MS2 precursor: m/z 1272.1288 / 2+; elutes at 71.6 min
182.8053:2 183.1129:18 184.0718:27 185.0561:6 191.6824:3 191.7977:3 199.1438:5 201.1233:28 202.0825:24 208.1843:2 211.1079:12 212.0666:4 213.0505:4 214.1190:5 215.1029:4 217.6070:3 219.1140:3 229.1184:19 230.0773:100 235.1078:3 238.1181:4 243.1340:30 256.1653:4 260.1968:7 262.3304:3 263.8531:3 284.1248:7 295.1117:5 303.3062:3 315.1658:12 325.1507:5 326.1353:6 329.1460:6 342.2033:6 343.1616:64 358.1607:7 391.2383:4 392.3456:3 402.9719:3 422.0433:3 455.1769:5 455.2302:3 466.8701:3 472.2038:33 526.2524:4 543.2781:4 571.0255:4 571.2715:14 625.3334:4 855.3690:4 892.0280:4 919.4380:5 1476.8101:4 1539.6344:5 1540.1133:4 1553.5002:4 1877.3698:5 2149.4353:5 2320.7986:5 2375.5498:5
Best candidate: NDIEVVGINDLIDVDYMAYMLK (0.90)
Intensity explained: 69% | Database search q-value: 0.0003 | Order not fixed by the main ion series: N1-D2, V6-D15, Y16-M17, A18-Y19, L21-K22
Annotated peaks:
  199.14 internal VV
  201.12 internal DI-CO
  202.08 a2
  212.07 b2-H2O
  213.05 b2-NH3
  215.10 internal DV
  229.12 internal DI
  230.08 b2
  235.11 internal AY
  243.13 internal IE
  256.17 internal VVG
  260.20 y2
  295.11 internal YM
  315.17 a3
  325.15 b3-H2O
  326.14 b3-NH3
  342.20 internal IEV
  343.16 b3
  358.16 internal DIE
  391.24 y3
  455.18 b4-NH3
  472.20 b4
  543.28 a5
  571.27 b5
  625.33 y5
  919.44 y7

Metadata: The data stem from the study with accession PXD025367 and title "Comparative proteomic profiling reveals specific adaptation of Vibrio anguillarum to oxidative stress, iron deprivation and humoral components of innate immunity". Source organism: Vibrio anguillarum. The protease here was trypsin. Data were collected with HCD fragmentation on Q Exactive.